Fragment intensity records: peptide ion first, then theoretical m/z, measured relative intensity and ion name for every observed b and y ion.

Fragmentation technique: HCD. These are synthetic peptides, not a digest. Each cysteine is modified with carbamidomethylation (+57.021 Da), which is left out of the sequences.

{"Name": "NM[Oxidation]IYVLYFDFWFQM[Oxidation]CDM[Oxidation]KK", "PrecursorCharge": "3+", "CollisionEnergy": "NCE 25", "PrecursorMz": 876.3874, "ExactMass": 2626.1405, "mzs": [147.113, 262.086, 375.170, 538.233, 637.301, 750.385, 857.857, 939.388, 995.930, 1045.465, 1126.996, 1183.538], "intensities": [33, 999, 373, 105, 53, 45, 69, 163, 236, 181, 232, 202], "assignment": ["y1", "b2", "b3", "b4", "b5", "b6", "y12 2+", "y13 2+", "y14 2+", "y15 2+", "y16 2+", "y17 2+"]}

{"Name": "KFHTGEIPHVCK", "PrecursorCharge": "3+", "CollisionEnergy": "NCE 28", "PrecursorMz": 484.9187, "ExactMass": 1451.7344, "mzs": [147.113, 272.139, 307.143, 320.665, 350.674, 377.207, 406.212, 407.216, 413.230, 455.743, 470.239, 520.763, 524.272, 543.271, 571.299, 573.806, 589.293, 640.324, 653.822, 662.827, 700.341, 753.408, 813.425, 939.472, 1040.519], "intensities": [406, 73, 178, 906, 217, 113, 216, 252, 76, 149, 89, 150, 116, 240, 33, 39, 463, 913, 135, 282, 999, 37, 418, 55, 71], "assignment": ["y1", "y4 2+", "y2", "y5 2+", "b6 2+", "y6 2+", "y3", "b7 2+", "b3", "b8 2+", "y8 2+", "y9 2+", "b9 2+", "y4", "b5", "b10 2+", "y10 2+", "y5", "b11 2+", "y11 2+", "b6", "y6", "b7", "y8", "y9"]}

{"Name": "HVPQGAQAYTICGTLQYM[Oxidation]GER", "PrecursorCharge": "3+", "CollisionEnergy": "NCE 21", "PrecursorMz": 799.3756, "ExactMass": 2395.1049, "mzs": [237.135, 395.204, 476.735, 527.259, 535.750, 663.817, 671.282, 672.308, 718.363, 789.400, 863.422, 912.424, 952.464, 1053.511, 1070.494, 1080.496, 1166.595, 1230.524, 1444.656], "intensities": [299, 288, 331, 584, 276, 417, 718, 286, 327, 480, 315, 537, 421, 477, 999, 456, 491, 823, 313], "assignment": ["b2", "b8 2+", "b9 2+", "b10 2+", "y9 2+", "b12 2+", "y5", "y11 2+", "b7", "b8", "b16 2+", "y7", "b9", "b10", "y9", "y19 2+", "b11", "y10", "y12"]}

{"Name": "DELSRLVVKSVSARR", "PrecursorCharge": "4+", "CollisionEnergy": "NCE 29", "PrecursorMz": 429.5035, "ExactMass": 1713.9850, "mzs": [175.119, 245.077, 268.500, 294.682, 301.151, 301.523, 331.220, 334.545, 338.198, 357.693, 358.161, 372.240, 402.246, 407.227, 424.274, 451.780, 453.284, 489.289, 490.979, 501.314, 514.298, 533.993, 557.856, 588.358, 601.294, 657.375, 675.390, 714.378, 813.446, 912.515], "intensities": [38, 129, 5, 8, 16, 17, 2, 5, 85, 9, 5, 3, 147, 4, 17, 215, 378, 19, 999, 34, 6, 95, 23, 4, 28, 2, 9, 33, 19, 6], "assignment": ["y1", "b2", "y7 3+", "y5 2+", "b5 2+", "y8 3+", "y2", "y9 3+", "y6 2+", "b6 2+", "b3", "y10 3+", "y7 2+", "b7 2+", "y11 3+", "y8 2+", "y12 3+", "y4", "y13 3+", "y9 2+", "b14 3+", "y14 3+", "y10 2+", "y5", "b5", "b12 2+", "y6", "b6", "b7", "b8"]}

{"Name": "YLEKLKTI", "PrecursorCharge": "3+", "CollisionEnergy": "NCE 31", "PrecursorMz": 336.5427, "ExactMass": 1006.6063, "mzs": [132.102, 233.150, 277.155, 361.245, 474.329, 602.424, 731.466], "intensities": [891, 767, 354, 999, 355, 687, 508], "assignment": ["y1", "y2", "b2", "y3", "y4", "y5", "y6"]}

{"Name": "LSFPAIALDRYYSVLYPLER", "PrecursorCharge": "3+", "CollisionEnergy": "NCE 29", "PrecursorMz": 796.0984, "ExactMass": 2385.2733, "mzs": [175.119, 201.123, 348.192, 417.246, 445.245, 514.298, 516.282, 570.308, 677.362, 729.891, 787.404, 790.446, 843.946, 879.465, 936.007, 936.998, 971.525, 976.546, 1020.052, 1093.586, 1137.102], "intensities": [105, 195, 43, 35, 27, 246, 44, 31, 248, 81, 211, 270, 113, 423, 240, 125, 242, 99, 999, 159, 195], "assignment": ["y1", "b2", "b3", "y3", "b4", "y4", "b5", "y9 2+", "y5", "y11 2+", "y12 2+", "y6", "y13 2+", "y14 2+", "y15 2+", "b16 2+", "y16 2+", "y8", "y17 2+", "y18 2+", "y19 2+"]}

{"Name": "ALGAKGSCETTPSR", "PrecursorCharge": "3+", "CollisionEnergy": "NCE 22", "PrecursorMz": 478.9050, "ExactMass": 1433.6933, "mzs": [175.119, 180.106, 185.128, 230.629, 242.150, 262.151, 281.153, 313.187, 345.674, 359.204, 373.187, 425.690, 437.708, 441.282, 460.251, 488.232, 538.756, 561.299, 561.764, 585.336, 597.283, 625.793, 682.335, 745.366, 850.372, 874.409, 937.404, 975.456, 994.426, 1076.504], "intensities": [3, 20, 159, 14, 9, 3, 10, 5, 1, 146, 8, 4, 33, 3, 84, 32, 8, 86, 22, 5, 23, 999, 35, 13, 2, 26, 1, 8, 9, 5], "assignment": ["y1", "y3 2+", "b2", "y4 2+", "b3", "y2", "y5 2+", "b4", "y6 2+", "y3", "b8 2+", "y7 2+", "b9 2+", "b5", "y4", "b10 2+", "b11 2+", "y5", "y10 2+", "b7", "y11 2+", "y12 2+", "y13 2+", "b8", "y7", "b9", "y8", "b10", "y9", "b11"]}

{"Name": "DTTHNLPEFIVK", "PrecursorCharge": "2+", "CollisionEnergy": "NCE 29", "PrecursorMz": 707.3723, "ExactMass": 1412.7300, "mzs": [147.113, 217.082, 246.181, 359.265, 390.188, 454.709, 455.188, 506.334, 528.243, 548.811, 569.231, 584.785, 599.335, 635.376, 649.859, 682.315, 732.429, 845.513, 908.411, 959.556, 1055.479, 1096.615, 1168.563, 1197.663, 1267.632], "intensities": [524, 56, 640, 151, 15, 81, 293, 220, 356, 999, 581, 88, 445, 24, 220, 935, 922, 416, 426, 740, 773, 170, 534, 46, 179], "assignment": ["y1", "b2", "y2", "y3", "b7 2+", "b8 2+", "b4", "y4", "b9 2+", "y9 2+", "b5", "b10 2+", "y10 2+", "y5", "y11 2+", "b6", "y6", "y7", "b8", "y8", "b9", "y9", "b10", "y10", "b11"]}

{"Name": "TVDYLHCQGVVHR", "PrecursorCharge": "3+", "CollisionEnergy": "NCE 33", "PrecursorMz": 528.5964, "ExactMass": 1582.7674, "mzs": [175.119, 201.123, 206.127, 284.172, 312.178, 316.150, 411.246, 428.216, 445.197, 479.214, 496.746, 510.315, 553.288, 567.336, 634.819, 692.333, 695.395, 729.357, 741.867, 855.425, 889.387, 992.484, 1074.467, 1105.568], "intensities": [168, 228, 5, 3, 100, 57, 127, 36, 9, 10, 550, 26, 185, 146, 200, 999, 143, 4, 90, 373, 3, 175, 9, 19], "assignment": ["y1", "b2", "y3 2+", "y5 2+", "y2", "b3", "y3", "y7 2+", "b7 2+", "b4", "y8 2+", "y4", "y9 2+", "y5", "y10 2+", "y11 2+", "y6", "b6", "y12 2+", "y7", "b7", "y8", "b9", "y9"]}

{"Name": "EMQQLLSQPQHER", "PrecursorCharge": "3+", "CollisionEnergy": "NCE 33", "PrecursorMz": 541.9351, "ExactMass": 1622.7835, "mzs": [175.119, 221.114, 261.090, 285.143, 304.162, 333.670, 397.699, 441.215, 441.220, 497.757, 517.208, 554.299, 569.279, 618.328, 630.292, 666.332, 682.357, 743.376, 747.878, 794.390, 881.422, 994.506, 1107.591, 1235.649], "intensities": [83, 8, 31, 2, 65, 326, 24, 401, 401, 311, 24, 203, 56, 66, 29, 999, 32, 6, 8, 83, 251, 100, 34, 2], "assignment": ["y1", "y3 2+", "b2", "y4 2+", "y2", "y5 2+", "y6 2+", "y7 2+", "y3", "y8 2+", "b4", "y9 2+", "y4", "y10 2+", "b5", "y5", "y11 2+", "b6", "y12 2+", "y6", "y7", "y8", "y9", "y10"]}

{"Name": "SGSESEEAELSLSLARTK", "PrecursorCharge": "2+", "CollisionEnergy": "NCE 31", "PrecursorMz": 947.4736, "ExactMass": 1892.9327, "mzs": [145.061, 147.113, 232.093, 248.160, 361.135, 404.262, 448.167, 475.299, 577.210, 588.383, 659.372, 675.415, 706.253, 767.410, 777.290, 788.499, 831.931, 875.531, 906.332, 988.615, 1019.416, 1117.658, 1188.695, 1317.737, 1446.780, 1533.812], "intensities": [45, 89, 123, 122, 145, 136, 85, 296, 105, 197, 37, 597, 145, 151, 170, 340, 46, 999, 190, 592, 83, 499, 530, 297, 104, 132], "assignment": ["b2", "y1", "b3", "y2", "b4", "y3", "b5", "y4", "b6", "y5", "y12 2+", "y6", "b7", "y14 2+", "b8", "y7", "y15 2+", "y8", "b9", "y9", "b10", "y10", "y11", "y12", "y13", "y14"]}

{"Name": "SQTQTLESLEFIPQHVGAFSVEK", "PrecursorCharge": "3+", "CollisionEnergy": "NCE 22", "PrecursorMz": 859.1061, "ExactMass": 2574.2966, "mzs": [147.113, 216.098, 276.155, 317.146, 445.204, 462.256, 487.259, 546.252, 599.814, 609.324, 656.356, 659.336, 680.361, 729.891, 737.383, 788.378, 794.412, 836.451, 850.954, 875.411, 894.470, 958.991, 973.510, 988.495, 1015.533, 1057.531, 1066.057, 1117.537, 1130.086, 1180.610, 1198.621, 1264.606, 1311.706, 1377.690, 1458.774, 1587.817], "intensities": [13, 715, 22, 160, 80, 28, 25, 113, 702, 10, 134, 62, 13, 97, 86, 38, 141, 42, 137, 20, 397, 560, 25, 17, 450, 26, 623, 32, 339, 999, 346, 39, 18, 40, 13, 10], "assignment": ["y1", "b2", "y2", "b3", "b4", "y4", "y9 2+", "b5", "y11 2+", "y5", "y12 2+", "b6", "y6", "y13 2+", "y7", "b7", "y14 2+", "y8", "y15 2+", "b8", "y16 2+", "y17 2+", "y9", "b9", "y18 2+", "b19 2+", "y19 2+", "b10", "y20 2+", "y21 2+", "y11", "b11", "y12", "b12", "y13", "y14"]}